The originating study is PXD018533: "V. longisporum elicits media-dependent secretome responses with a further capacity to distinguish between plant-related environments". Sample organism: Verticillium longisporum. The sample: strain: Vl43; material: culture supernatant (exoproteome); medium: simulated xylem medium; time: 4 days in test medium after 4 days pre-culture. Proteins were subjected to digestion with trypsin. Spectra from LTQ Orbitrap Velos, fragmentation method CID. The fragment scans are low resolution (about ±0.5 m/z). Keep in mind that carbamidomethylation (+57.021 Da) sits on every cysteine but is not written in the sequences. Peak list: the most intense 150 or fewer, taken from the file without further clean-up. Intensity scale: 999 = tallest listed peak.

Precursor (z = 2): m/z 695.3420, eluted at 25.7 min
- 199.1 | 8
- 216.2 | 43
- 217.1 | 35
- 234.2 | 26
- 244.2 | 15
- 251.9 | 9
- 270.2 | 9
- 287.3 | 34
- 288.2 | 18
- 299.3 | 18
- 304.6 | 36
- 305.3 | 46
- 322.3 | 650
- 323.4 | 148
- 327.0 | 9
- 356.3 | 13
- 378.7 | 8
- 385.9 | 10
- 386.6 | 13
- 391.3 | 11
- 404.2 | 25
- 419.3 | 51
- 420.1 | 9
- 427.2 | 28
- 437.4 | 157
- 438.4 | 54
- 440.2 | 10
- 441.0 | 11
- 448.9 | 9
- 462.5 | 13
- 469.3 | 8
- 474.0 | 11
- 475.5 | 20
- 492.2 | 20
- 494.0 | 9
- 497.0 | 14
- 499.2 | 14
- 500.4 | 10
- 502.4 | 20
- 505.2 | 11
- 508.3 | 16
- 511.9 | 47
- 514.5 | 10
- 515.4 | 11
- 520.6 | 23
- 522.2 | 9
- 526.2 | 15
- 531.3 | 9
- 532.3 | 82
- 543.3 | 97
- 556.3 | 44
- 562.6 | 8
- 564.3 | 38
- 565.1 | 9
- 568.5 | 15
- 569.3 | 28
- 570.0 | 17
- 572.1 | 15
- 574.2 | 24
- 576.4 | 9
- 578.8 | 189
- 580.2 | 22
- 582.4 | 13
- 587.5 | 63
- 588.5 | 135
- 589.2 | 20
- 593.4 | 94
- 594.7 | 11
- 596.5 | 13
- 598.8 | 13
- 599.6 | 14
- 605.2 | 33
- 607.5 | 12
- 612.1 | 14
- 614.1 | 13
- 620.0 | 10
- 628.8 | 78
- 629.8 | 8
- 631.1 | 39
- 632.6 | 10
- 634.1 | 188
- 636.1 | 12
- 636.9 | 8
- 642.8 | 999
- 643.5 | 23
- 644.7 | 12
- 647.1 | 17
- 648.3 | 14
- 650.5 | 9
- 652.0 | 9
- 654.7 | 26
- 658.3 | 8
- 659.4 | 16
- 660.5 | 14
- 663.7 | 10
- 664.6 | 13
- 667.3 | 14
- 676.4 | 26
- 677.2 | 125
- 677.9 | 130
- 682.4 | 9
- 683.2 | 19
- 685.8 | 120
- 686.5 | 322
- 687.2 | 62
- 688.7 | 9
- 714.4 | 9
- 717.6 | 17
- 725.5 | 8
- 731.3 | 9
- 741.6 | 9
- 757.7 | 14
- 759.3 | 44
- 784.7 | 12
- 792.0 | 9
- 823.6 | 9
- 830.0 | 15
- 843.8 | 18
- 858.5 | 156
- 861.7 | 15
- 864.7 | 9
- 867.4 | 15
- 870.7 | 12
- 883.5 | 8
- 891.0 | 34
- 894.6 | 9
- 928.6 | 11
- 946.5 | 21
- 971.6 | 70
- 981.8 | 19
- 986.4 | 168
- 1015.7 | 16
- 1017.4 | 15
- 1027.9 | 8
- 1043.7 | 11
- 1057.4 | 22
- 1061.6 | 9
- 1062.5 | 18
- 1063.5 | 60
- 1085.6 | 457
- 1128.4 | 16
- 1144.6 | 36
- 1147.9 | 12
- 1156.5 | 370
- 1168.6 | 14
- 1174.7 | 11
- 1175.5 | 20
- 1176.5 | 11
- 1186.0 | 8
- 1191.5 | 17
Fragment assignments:
m/z 642.8: b_12 2+
m/z 1085.6: b_10
m/z 1156.5: b_11
m/z 686.5: precursor-H2O 2+
m/z 634.1: b_12-H2O 2+
m/z 986.4: b_9
m/z 858.5: b_8
m/z 543.3: b_10 2+
m/z 532.3: y_5
m/z 971.6: y_10
m/z 419.3: b_3
m/z 305.3: y_3
m/z 556.3: b_5-NH3
m/z 759.3: b_7
m/z 216.2: y_2-H2O
m/z 287.3: y_3-H2O
m/z 234.2: y_2
m/z 404.2: y_4
m/z 420.1: b_3 M+1
Best match: FDRPGGEVQVAQS (0.99)
Monoisotopic mass: 1388.6684 Da | Explained intensity: 46% | Termini: one end was not made by the enzyme | Order not fixed by the main ion series: F1-R3, P4-E7